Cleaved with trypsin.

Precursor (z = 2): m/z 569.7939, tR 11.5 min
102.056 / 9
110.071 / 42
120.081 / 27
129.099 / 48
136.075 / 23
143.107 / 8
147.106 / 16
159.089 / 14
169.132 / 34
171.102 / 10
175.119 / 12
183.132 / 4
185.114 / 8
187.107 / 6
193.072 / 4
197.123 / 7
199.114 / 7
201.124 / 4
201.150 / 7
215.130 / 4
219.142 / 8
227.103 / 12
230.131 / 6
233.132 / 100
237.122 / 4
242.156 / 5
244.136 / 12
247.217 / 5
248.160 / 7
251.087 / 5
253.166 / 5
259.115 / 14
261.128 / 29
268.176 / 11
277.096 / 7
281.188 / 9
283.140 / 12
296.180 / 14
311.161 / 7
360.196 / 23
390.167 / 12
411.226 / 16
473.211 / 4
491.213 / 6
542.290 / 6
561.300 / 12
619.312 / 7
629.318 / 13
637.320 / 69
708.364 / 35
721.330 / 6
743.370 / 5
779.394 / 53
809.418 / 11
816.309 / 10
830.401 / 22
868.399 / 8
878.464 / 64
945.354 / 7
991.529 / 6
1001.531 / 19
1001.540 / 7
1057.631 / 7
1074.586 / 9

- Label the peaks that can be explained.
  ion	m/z
y2	248.16
y3	411.23
y5	637.32
y6	708.36
y7	779.39
y8	878.46
b2	261.13
b3	360.20
y5-H2O	619.31
a2	233.13
int PE	227.10
int PEY	390.17
int PEYT	491.21
imm. E	102.06
imm. Y	136.08

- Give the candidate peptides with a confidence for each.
  M[Oxidation]IVAAPEYTK
Match confidence: 99%

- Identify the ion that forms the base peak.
  The peak at m/z 233.132 is the ion a2, which here means the first 2 residues (MI), charge 1+, minus CO.

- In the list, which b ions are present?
  b2 and b3.